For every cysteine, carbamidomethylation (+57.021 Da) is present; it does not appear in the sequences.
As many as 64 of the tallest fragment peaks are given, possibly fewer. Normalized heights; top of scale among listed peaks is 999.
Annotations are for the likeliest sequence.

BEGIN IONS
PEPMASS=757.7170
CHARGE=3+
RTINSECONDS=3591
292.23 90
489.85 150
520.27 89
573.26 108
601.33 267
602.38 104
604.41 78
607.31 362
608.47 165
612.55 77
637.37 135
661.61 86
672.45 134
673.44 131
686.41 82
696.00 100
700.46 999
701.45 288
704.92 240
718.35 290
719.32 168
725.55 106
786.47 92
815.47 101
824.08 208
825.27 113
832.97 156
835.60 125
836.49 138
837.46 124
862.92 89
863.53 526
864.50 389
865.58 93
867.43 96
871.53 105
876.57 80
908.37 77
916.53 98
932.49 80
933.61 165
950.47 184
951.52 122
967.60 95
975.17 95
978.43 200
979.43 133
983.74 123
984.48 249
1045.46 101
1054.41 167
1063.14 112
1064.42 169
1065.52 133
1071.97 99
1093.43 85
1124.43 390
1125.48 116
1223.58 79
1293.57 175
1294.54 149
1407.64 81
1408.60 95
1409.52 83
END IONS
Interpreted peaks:
m/z 520.27: y5
m/z 607.31: y6
m/z 978.43: y9
m/z 489.85: y9(2+)
m/z 1093.43: y10
m/z 604.41: y11(2+)
m/z 1408.60: y13
m/z 704.92: y13(2+)
m/z 786.47: y14(2+)
m/z 871.53: y16(2+)
m/z 601.33: b5
m/z 700.46: b6
m/z 863.53: b7
m/z 950.47: b8
m/z 1064.42: b9
m/z 1293.57: b11
m/z 1407.64: b12
m/z 832.97: b14(2+)
m/z 876.57: b15(2+)
m/z 933.61: b16(2+)
m/z 1063.14: b19(2+)
m/z 932.49: b8-H2O
m/z 824.08: b14-H2O(2+)
m/z 867.43: b15-H2O(2+)
m/z 672.45: a6
m/z 984.48: y18(2+) or b17(2+)
m/z 602.38: b5 isotope
m/z 608.47: y6 isotope
m/z 701.45: b6 isotope
m/z 951.52: b8 isotope
m/z 979.43: y9 isotope
m/z 1065.52: b9 isotope
m/z 1294.54: b11 isotope
m/z 1409.52: y13 isotope
First choice: FRILAVYSNNDNKESNTSAK (firm, 99%)
Modified residues: none | Molecular formula: C97H155N29O34 | Explained intensity: 61% | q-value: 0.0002 | Organism: Drosophila melanogaster

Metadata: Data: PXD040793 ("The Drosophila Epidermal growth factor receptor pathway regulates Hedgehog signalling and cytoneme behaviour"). The sample was obtained from Drosophila melanogaster. Sample conditions: material: whole larvae; genotype: act-Gal4, Gal80ts > UAS-Ihog-RFP; treatment: RFP-Trap pull-down of Ihog-RFP; time: 18 h transgene expression; extract: RFP-Trap immunoprecipitate. For digestion, trypsin was used. Fragmentation by CID; spectra measured on LTQ Orbitrap Velos. The fragment scans are low resolution (about ±0.5 m/z).